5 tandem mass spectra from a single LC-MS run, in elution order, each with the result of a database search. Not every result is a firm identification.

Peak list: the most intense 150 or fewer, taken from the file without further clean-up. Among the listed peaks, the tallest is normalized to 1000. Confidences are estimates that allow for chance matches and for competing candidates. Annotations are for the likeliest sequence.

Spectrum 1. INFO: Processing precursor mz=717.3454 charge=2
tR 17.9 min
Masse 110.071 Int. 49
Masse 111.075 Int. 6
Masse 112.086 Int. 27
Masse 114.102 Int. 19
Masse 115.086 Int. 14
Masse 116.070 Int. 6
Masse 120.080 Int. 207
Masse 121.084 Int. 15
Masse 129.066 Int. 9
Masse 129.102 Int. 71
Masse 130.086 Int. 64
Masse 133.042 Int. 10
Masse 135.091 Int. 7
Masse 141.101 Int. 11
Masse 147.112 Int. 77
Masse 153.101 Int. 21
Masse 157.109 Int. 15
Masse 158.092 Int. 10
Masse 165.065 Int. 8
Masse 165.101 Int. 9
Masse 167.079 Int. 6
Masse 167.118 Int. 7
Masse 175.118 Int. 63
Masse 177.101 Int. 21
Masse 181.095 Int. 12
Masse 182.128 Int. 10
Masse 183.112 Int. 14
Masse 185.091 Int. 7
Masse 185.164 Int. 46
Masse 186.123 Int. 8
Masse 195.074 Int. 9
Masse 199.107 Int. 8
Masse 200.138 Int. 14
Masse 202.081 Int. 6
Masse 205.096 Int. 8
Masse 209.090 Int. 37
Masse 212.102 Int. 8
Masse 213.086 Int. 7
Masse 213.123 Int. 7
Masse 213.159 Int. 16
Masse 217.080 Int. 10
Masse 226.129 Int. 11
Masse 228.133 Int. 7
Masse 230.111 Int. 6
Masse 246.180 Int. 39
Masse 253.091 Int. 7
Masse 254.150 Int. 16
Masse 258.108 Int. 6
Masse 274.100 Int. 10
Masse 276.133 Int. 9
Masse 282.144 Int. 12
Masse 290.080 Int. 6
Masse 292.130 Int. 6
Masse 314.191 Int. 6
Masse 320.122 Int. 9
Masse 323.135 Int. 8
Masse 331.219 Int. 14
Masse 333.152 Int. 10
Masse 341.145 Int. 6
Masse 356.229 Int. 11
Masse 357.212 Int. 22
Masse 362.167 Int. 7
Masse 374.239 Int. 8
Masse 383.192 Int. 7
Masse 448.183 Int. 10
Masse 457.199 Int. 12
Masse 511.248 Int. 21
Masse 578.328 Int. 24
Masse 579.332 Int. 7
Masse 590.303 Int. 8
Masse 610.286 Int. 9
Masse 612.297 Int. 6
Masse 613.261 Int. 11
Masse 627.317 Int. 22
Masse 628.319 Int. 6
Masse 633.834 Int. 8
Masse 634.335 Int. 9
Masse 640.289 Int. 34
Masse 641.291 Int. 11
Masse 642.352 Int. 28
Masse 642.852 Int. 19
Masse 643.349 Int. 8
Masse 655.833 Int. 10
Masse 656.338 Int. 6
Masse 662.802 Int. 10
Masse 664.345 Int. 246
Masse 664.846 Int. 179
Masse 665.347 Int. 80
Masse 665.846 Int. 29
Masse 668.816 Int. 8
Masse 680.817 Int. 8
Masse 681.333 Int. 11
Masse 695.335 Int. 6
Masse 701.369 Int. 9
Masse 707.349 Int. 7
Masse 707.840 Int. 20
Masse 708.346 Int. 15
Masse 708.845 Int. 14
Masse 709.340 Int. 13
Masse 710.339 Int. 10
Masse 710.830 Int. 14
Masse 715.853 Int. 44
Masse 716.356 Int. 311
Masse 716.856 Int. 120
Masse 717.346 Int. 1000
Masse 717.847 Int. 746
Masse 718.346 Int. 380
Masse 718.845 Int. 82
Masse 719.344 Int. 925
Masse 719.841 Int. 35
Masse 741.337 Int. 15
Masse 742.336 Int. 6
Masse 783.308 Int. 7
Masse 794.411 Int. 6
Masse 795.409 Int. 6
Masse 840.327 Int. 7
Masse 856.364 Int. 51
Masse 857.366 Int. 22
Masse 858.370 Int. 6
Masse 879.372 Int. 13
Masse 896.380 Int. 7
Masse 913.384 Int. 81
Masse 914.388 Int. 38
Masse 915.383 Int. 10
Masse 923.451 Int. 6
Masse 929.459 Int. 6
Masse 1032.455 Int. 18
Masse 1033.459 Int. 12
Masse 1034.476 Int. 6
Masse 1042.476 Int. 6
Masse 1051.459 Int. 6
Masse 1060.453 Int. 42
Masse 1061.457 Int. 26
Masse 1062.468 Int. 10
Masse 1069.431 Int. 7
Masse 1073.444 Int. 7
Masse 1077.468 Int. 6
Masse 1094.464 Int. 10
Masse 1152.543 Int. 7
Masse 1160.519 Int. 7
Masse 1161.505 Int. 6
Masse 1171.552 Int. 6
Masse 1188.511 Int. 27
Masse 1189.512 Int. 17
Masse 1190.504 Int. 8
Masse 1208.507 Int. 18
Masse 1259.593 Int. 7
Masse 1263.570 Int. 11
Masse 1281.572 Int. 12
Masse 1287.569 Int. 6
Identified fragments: 120.080 immonium F | 121.084 immonium F isotope | 129.102 y1-H2O+ | 130.086 y1-NH3+ | 147.112 y1+ | 153.101 a2+ | 181.095 b2+ | 246.180 y2+ | 254.150 a3+ | 274.100 int. TDG | 282.144 b3+ | 320.122 int. DGF | 333.152 int. GFQ | 356.229 y3-H2O+ | 357.212 y3-NH3+ | 374.239 y3+ | 383.192 b4+ | 448.183 int. DGFQ | 511.248 b5+ | 578.328 y5+ | 579.332 y5+ isotope | 612.297 a6+ | 640.289 b6+ | 641.291 b6+ isotope | 717.346 parent++ | 717.847 parent++ isotope | 718.346 parent++ 2nd isotope | 718.845 parent++ 3rd isotope | 741.337 b7+ | 742.336 b7+ isotope | 856.364 b8+ | 857.366 b8+ isotope | 858.370 b8+ 2nd isotope | 913.384 b9+ | 914.388 b9+ isotope | 1032.455 a10+ | 1033.459 a10+ isotope | 1034.476 y9-NH3+ | 1060.453 b10+ | 1061.457 b10+ isotope | 1062.468 b10+ 2nd isotope | 1152.543 y10+ | 1160.519 a11+ | 1188.511 b11+ | 1189.512 b11+ isotope | 1287.569 b12+
Putative IDs:
- T[-18.0106]PTTQETDGFQVK, tentative, 45%
- TPT[-18.0106]TQETDGFQVK, doubtful, 10%
- TPTT[-18.0106]QETDGFQVK, doubtful, 10%
- TPTTQET[-18.0106]DGFQVK, doubtful, 5%
- other, doubtful, 30%

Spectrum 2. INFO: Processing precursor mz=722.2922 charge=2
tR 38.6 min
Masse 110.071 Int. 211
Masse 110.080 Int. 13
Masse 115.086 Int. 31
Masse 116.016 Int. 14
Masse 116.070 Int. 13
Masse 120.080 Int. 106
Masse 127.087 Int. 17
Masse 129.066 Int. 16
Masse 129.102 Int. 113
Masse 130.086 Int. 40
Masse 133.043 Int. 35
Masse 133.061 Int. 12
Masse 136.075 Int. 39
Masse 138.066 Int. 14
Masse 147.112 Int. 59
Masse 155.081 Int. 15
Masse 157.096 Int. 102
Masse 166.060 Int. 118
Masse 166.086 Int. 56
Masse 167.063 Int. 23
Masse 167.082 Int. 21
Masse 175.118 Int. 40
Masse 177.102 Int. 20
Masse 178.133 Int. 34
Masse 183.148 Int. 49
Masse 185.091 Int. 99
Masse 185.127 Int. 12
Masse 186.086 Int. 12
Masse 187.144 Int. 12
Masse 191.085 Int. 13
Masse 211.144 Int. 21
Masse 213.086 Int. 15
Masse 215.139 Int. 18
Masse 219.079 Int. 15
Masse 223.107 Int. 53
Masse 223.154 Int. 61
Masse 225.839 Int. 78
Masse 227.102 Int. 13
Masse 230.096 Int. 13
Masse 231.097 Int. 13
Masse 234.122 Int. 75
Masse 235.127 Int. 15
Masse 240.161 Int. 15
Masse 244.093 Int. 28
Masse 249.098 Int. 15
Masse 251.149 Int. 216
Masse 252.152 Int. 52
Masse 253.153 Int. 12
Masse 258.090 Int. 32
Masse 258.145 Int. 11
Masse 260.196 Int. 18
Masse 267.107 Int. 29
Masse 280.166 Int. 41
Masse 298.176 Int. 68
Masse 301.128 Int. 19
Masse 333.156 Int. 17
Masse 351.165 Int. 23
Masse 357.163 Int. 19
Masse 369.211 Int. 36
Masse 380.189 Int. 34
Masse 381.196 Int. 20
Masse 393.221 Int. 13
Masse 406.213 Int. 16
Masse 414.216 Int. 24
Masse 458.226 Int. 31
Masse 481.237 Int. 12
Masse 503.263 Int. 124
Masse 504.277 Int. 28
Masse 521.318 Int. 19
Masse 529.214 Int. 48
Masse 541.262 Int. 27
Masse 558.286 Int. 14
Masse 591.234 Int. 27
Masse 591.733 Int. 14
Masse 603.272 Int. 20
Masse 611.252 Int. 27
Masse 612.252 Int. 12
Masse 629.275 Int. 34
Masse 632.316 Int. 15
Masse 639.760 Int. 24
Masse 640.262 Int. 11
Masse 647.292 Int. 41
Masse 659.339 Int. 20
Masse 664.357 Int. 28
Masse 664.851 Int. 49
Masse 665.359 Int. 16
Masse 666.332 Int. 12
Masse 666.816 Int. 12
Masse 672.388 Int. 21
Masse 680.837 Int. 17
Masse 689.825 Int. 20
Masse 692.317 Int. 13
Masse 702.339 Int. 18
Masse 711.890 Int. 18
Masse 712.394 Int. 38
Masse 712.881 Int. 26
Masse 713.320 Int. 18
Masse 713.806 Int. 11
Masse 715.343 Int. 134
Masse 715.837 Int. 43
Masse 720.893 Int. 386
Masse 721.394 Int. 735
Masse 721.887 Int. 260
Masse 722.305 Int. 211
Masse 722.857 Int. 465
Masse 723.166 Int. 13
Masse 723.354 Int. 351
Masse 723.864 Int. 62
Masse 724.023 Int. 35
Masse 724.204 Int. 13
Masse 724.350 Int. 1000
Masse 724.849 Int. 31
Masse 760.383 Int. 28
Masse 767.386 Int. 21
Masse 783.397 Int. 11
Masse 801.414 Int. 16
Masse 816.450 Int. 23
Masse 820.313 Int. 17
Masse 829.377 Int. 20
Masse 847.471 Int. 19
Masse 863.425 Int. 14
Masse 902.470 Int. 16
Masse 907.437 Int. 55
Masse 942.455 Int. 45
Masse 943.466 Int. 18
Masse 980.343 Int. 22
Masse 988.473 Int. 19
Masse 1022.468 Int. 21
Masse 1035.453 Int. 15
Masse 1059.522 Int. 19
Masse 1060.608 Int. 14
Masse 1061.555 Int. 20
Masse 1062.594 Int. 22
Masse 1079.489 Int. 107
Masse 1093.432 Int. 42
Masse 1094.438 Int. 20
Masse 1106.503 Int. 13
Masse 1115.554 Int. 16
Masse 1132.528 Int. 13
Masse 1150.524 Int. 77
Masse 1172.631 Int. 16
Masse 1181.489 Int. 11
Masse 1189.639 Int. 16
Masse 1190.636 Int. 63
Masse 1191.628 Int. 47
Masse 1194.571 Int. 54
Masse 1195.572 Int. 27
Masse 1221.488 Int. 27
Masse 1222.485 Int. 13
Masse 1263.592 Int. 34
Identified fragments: 120.080 immonium F | 133.043 immonium C(cam) | 166.086 y1+ | 223.107 y2+ | 258.145 b2+ | 333.156 y3-H2O+ | 351.165 y3+ | 458.226 b4+ | 611.252 b10++ | 639.760 b11++ | 640.262 b11++ isotope | 820.313 b7+ | 980.343 b8+ | 1093.432 b9+ | 1094.438 b9+ isotope | 1221.488 b10+ | 1222.485 b10+ isotope
Putative IDs:
- KEAESC[+57.0215]DC[+57.0215]LQGF, leaning, 80%
- other, doubtful, 20%

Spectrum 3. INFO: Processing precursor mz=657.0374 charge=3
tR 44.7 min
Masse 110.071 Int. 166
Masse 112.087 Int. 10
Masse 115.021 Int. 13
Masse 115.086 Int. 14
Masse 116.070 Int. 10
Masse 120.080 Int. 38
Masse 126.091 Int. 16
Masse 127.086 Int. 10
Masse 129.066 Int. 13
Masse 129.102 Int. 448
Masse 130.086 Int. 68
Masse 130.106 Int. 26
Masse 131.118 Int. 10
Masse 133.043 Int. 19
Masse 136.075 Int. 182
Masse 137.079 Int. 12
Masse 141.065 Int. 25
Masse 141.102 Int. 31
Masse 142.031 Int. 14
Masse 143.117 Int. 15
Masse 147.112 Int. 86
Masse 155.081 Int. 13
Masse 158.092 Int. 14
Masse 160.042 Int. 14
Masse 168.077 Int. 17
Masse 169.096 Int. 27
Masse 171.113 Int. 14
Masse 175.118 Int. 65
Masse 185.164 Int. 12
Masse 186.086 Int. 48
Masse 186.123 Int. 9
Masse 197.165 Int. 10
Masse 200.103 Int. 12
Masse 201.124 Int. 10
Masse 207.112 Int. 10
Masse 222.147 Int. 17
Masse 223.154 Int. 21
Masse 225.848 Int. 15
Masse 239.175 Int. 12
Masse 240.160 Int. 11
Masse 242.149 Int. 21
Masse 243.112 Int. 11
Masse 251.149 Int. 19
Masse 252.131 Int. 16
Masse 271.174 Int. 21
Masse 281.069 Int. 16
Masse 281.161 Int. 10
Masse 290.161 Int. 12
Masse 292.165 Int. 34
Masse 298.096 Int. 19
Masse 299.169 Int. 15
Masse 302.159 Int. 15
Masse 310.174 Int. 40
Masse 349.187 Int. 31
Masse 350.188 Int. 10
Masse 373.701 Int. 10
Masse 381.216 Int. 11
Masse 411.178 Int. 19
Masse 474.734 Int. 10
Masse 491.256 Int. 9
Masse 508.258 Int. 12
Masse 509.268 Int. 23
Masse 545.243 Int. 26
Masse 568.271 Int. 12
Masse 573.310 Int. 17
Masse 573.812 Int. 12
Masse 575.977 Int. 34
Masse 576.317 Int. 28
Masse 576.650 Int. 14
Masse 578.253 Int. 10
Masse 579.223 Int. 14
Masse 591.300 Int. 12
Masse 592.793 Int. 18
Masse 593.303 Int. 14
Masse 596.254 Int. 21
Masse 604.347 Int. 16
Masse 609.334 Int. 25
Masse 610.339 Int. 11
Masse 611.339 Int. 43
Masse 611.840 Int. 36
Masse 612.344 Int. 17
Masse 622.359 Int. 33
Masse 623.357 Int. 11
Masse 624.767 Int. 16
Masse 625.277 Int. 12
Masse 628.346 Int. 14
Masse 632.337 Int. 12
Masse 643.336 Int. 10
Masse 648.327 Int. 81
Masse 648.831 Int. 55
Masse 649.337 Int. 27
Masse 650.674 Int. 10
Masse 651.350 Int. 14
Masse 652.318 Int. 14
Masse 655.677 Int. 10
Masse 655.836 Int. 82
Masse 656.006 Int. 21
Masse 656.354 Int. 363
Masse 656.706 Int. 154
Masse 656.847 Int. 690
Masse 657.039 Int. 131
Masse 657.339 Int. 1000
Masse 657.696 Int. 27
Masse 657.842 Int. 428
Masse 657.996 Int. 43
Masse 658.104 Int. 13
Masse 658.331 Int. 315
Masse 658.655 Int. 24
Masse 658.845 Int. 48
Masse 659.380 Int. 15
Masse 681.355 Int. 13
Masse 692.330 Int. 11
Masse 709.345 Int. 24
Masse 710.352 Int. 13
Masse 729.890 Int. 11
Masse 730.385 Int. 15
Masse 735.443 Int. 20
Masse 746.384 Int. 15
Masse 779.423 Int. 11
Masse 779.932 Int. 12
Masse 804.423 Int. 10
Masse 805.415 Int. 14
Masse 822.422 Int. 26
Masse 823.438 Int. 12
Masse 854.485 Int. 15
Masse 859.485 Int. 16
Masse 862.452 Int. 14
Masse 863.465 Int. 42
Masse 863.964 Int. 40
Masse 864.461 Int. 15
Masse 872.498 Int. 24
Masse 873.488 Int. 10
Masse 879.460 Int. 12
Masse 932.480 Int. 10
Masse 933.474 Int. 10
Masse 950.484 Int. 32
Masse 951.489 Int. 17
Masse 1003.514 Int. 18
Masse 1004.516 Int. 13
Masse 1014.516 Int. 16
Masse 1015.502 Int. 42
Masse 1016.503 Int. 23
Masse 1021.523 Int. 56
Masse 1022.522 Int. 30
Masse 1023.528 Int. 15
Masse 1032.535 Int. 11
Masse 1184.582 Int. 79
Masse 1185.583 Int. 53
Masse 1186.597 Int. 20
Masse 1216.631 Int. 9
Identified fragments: 110.071 immonium H | 112.087 immonium R-NH3 | 136.075 immonium Y | 137.079 immonium Y isotope | 158.092 y1-NH3+ | 175.118 y1+ | 373.701 y6++ | 575.977 y16+++ | 609.334 y5+ | 610.339 y5+ isotope | 611.339 y5+ 2nd isotope | 612.344 y5+ 3rd isotope | 729.890 y13++ | 746.384 y6+ | 779.423 y14++ | 859.485 y7+ | 863.465 y16++ | 863.964 y16++ isotope | 864.461 y16++ 2nd isotope | 1216.631 y10+
Putative IDs:
- KIPAVGGKELDLHGLYTR as its M+2 isotope, tentative, 60%
- other, tentative, 40%

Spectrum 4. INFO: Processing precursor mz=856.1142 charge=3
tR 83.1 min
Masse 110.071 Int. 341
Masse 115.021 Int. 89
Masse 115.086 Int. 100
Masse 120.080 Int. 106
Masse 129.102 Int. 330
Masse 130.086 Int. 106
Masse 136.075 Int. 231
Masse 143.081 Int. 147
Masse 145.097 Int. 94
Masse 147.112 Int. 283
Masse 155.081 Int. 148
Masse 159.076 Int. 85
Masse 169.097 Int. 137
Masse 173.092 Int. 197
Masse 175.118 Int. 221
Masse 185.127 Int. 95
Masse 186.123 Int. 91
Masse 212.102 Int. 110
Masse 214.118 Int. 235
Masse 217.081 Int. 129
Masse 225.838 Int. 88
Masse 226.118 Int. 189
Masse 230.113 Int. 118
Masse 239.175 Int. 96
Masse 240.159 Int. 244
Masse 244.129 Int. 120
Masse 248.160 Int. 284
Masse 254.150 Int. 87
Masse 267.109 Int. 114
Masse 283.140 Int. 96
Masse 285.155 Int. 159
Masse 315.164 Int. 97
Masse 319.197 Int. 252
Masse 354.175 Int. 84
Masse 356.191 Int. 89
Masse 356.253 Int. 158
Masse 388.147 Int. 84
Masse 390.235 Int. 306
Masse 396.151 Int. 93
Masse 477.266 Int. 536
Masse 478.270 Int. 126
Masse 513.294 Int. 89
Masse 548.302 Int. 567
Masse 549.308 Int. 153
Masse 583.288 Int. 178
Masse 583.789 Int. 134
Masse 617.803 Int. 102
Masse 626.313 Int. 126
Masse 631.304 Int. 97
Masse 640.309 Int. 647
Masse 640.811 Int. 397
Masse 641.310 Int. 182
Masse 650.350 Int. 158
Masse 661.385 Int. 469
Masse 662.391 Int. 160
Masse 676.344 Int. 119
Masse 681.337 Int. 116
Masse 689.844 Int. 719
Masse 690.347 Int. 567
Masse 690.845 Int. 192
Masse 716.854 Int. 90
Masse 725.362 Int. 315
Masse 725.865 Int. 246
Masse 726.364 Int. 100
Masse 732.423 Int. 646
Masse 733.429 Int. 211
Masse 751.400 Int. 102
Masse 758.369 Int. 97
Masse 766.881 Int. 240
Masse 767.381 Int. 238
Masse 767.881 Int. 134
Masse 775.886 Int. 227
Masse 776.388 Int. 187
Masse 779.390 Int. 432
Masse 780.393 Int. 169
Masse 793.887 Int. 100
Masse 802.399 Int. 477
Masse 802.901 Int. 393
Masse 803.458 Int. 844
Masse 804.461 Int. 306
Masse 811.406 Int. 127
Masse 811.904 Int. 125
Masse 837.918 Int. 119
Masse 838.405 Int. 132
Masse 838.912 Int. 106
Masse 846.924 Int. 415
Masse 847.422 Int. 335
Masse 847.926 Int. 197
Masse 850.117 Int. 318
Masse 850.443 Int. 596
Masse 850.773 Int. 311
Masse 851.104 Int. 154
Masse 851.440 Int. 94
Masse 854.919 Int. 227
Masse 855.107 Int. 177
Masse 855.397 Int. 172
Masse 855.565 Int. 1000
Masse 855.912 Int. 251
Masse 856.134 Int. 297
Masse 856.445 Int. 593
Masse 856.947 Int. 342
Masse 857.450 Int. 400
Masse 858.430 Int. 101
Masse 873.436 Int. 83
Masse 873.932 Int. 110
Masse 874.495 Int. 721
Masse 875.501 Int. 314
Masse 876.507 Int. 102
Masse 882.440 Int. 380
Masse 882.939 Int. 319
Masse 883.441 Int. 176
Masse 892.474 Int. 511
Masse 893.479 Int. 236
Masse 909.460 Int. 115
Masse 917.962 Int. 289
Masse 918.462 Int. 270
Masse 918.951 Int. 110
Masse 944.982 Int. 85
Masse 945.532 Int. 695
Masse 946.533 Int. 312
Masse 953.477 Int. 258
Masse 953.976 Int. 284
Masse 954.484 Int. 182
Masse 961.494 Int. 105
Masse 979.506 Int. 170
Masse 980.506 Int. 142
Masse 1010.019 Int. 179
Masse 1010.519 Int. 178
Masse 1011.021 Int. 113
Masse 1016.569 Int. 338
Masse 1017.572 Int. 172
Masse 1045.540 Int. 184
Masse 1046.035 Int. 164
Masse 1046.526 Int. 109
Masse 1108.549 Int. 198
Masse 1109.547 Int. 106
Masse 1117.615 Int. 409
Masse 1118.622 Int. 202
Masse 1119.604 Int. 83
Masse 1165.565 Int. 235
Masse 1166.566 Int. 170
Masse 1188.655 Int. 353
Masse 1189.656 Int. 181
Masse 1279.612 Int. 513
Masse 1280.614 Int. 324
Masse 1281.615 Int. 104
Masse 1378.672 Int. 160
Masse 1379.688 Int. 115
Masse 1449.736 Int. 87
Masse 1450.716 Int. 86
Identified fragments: 110.071 immonium H | 115.086 int. AA-CO | 129.102 y1-H2O+ | 130.086 y1-NH3+ | 143.081 int. AA | 145.097 int. AT-CO | 147.112 y1+ | 155.081 int. AT-H2O | 159.076 int. AS | 173.092 int. AT | 185.127 int. AL | 186.123 int. NV-CO | 212.102 int. ASA-H2O | 214.118 int. NV | 217.081 int. SE | 226.118 int. ATA-H2O | 230.113 int. ASA | 244.129 int. ATA | 248.160 y2+ | 267.109 int. EH | 285.155 int. NVA | 315.164 int. ATAA | 319.197 y3+ | 390.235 y4+ | 396.151 int. EHE | 477.266 y5+ | 478.270 y5+ isotope | 513.294 b4+ | 548.302 y6+ | 549.308 y6+ isotope | 583.288 b10++ | 583.789 b10++ isotope | 631.304 b11-H2O++ | 640.309 b11++ | 640.811 b11++ isotope | 641.310 b11++ 2nd isotope | 650.350 b5+ | 661.385 y7+ | 662.391 y7+ isotope | 681.337 b12-NH3++ | 689.844 b12++ | 690.347 b12++ isotope | 690.845 b12++ 2nd isotope | 716.854 b13-NH3++ | 725.362 b13++ | 725.865 b13++ isotope | 726.364 b13++ 2nd isotope | 732.423 y8+ | 733.429 y8+ isotope | 751.400 a6+ | 766.881 b14-H2O++ | 767.381 b14-H2O++ isotope | 767.881 b14-H2O++ 2nd isotope | 775.886 b14++ | 776.388 b14++ isotope | 779.390 b6+ | 780.393 b6+ isotope | 802.399 b15-H2O++ | 802.901 b15-H2O++ isotope | 803.458 y9+ | 804.461 y9+ isotope | 811.406 b15++ | 811.904 b15++ isotope | 837.918 b16-H2O++ | 838.405 b16-NH3++ | 838.912 b16-NH3++ isotope | 846.924 b16++ | 847.422 b16++ isotope | 847.926 b16++ 2nd isotope | 850.117 parent-H2O+++ | 850.443 parent-NH3+++ | 850.773 parent-NH3+++ isotope | 851.104 parent-NH3+++ 2nd isotope | 851.440 parent-NH3+++ 3rd isotope | 873.436 b17-H2O++ | 873.932 b17-NH3++ | 874.495 y10+ | 875.501 y10+ isotope | 876.507 y10+ 2nd isotope | 882.440 b17++ | 882.939 b17++ isotope | 883.441 b17++ 2nd isotope | 892.474 b7+ | 893.479 b7+ isotope | 909.460 b18-NH3++ | 917.962 b18++ | 918.462 b18++ isotope | 945.532 y11+ | 946.533 y11+ isotope | 953.477 b19++ | 953.976 b19++ isotope | 954.484 b19++ 2nd isotope | 961.494 b8-H2O+ | 979.506 b8+ | 980.506 b8+ isotope | 1010.019 b20++ | 1010.519 b20++ isotope | 1011.021 b20++ 2nd isotope | 1016.569 y12+ | 1017.572 y12+ isotope | 1045.540 b21++ | 1046.035 b21++ isotope | 1108.549 b9+ | 1109.547 b9+ isotope | 1117.615 y13+ | 1118.622 y13+ isotope | 1165.565 b10+ | 1166.566 b10+ isotope | 1188.655 y14+ | 1189.656 y14+ isotope | 1279.612 b11+ | 1280.614 b11+ isotope | 1281.615 b11+ 2nd isotope | 1378.672 b12+ | 1449.736 b13+
Putative IDs:
- KK[+27.9949]VEHEISEGNVATAAAAALASAATK, leaning, 80%
- other, doubtful, 20%

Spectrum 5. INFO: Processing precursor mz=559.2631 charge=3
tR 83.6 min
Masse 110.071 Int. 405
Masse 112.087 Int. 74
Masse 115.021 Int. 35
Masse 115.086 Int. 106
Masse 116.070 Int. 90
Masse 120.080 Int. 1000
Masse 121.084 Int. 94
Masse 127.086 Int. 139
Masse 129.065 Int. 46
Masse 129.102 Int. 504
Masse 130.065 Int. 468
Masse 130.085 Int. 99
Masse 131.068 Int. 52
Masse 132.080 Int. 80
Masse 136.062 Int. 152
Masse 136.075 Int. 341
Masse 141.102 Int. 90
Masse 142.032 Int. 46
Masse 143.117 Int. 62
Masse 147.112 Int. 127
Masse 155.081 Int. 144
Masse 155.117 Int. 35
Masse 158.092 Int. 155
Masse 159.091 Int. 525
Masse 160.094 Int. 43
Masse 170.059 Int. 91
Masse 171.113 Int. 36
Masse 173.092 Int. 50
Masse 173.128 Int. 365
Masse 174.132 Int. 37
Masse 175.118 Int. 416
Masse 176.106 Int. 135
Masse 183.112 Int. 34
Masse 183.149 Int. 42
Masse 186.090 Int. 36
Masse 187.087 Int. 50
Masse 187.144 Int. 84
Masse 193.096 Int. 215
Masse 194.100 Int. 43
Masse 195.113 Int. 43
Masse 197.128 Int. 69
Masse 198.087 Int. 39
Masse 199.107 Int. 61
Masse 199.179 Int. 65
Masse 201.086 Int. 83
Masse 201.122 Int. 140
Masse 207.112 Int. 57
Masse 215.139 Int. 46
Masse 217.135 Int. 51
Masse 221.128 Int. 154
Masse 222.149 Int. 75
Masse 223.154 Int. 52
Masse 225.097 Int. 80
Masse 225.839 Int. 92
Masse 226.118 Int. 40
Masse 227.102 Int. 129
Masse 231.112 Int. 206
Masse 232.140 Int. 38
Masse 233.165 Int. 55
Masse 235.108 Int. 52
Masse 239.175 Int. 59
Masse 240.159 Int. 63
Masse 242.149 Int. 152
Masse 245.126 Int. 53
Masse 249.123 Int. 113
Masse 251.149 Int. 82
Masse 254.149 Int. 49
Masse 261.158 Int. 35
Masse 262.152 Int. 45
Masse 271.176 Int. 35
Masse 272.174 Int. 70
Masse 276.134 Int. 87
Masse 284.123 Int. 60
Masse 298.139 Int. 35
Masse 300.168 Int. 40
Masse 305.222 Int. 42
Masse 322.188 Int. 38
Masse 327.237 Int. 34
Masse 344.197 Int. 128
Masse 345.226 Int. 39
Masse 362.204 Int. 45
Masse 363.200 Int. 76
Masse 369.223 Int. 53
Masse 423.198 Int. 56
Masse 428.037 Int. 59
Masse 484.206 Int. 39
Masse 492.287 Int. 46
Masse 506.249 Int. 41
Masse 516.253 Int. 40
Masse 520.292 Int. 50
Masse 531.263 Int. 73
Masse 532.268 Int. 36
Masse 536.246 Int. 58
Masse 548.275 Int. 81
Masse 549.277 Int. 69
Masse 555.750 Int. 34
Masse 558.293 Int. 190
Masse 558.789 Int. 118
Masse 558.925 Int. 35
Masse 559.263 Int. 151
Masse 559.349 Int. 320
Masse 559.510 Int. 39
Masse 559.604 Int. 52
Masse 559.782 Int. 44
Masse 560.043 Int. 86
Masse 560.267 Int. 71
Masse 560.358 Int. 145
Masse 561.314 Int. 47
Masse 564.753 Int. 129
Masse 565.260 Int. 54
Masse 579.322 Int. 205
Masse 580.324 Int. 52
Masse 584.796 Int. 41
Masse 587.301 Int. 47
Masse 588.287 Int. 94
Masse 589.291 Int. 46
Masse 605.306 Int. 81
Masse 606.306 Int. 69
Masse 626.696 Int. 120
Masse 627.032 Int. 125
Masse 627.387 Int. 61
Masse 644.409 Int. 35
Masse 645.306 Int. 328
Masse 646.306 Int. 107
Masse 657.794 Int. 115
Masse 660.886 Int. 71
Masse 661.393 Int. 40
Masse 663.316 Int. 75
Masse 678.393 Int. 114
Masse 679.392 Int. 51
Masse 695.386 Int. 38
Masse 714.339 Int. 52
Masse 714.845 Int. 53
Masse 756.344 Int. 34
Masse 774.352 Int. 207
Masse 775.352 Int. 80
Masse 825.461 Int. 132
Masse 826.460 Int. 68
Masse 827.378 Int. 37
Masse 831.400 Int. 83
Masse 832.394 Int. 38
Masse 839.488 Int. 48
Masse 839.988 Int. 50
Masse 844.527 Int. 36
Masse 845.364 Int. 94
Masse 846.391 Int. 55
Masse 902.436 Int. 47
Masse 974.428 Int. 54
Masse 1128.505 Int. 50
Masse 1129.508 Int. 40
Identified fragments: no ion series assigned
Putative IDs: unknown

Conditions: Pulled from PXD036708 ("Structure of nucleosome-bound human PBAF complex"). Source species: Homo sapiens. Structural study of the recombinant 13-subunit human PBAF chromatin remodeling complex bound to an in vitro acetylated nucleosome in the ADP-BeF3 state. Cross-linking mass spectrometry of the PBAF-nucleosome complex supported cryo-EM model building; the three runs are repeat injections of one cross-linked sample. Sample details: strain: Expi293F; material: purified recombinant PBAF complex bound to acetylated nucleosome; treatment: DSS cross-linking with ADP-BeF3. Digest: trypsin. Instrument and fragmentation method: Q Exactive, HCD.